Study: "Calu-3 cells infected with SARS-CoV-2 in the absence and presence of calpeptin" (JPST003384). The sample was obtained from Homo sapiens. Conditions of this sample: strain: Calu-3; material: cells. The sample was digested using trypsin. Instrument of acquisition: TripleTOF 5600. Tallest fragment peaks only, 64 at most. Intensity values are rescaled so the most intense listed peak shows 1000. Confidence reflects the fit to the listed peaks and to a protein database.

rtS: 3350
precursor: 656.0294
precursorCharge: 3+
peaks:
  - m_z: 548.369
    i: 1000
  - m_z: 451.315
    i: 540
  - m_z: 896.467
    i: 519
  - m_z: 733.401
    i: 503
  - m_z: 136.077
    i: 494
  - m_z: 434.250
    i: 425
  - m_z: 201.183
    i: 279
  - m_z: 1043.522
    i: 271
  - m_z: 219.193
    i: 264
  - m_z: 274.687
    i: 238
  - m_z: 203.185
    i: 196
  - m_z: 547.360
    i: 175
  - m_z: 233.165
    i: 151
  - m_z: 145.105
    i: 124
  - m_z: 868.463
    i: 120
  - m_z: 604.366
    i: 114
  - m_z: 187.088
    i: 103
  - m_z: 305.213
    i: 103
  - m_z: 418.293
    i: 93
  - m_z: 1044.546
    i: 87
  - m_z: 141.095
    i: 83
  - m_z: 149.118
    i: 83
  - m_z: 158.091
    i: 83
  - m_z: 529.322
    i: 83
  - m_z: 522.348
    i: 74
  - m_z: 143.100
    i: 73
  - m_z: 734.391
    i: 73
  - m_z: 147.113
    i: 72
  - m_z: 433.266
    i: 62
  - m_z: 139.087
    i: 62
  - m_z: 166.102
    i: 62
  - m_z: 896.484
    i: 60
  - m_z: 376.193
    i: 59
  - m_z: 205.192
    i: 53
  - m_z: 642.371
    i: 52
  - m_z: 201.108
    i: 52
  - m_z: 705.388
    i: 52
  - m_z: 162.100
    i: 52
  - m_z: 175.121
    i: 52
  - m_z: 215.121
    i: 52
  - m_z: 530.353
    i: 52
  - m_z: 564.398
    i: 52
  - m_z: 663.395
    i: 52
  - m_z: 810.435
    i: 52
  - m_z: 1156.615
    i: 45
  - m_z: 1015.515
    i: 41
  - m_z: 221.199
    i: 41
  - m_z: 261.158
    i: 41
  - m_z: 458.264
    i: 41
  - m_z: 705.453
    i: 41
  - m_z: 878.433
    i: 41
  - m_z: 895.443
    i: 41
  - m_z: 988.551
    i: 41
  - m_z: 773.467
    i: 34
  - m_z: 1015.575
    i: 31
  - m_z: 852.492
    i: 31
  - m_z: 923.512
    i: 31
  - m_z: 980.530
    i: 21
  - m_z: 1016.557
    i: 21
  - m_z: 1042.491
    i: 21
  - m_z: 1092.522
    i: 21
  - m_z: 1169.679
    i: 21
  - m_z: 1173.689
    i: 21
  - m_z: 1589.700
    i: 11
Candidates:
  [iTRAQ8plex]-ELGEYFLFDPK[iTRAQ8plex], probability 99%
Chemical formula: C80[13C]14H140N18[15N]2O25
Error: -2.3 ppm
Backbone bonds with an ion: 9 of 10
Source protein: Protein diaphanous homolog 1 (DIAPH1, O60610)
Residues: 1117-1127
Protein's organism: Homo sapiens
Observed mass: 1965.066 Da
Ions assigned: 136.08 imm Y; 233.17 internal FL-CO; 261.16 internal FL; 274.69 y2 2+; 305.21 intact tag; 434.25 b1; 451.32 y1; 529.32 b2-H2O; 548.37 y2; 604.37 b3; 663.40 y3; 733.40 b4; 868.46 a5; 896.47 b5; 1043.52 b6; 1156.62 b7